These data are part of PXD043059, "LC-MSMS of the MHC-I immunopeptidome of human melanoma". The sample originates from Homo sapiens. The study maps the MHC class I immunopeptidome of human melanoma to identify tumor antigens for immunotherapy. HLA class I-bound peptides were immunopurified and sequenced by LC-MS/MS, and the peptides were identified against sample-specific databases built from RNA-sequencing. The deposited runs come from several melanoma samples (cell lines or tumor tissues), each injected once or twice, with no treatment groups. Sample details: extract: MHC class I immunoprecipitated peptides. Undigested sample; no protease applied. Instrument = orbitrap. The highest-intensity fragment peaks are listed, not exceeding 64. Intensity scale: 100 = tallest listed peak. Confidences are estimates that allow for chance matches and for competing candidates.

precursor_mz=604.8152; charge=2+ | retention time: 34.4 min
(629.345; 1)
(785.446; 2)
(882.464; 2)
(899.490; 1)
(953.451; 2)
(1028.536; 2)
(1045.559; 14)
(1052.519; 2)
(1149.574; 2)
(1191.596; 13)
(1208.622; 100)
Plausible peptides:
- RVLMERNQY (confidence 0.90)
Modifications: none | Theoretical neutral mass: 1207.6132 Da | Bonds covered: 5 of 8 | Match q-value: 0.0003 | Observed mass: 1207.616 Da
Peak identities: 629.345 = b5, 785.446 = b6, 882.464 = b7-17, 899.490 = b7, 953.451 = y7, 1052.519 = y8, 1208.622 = precursor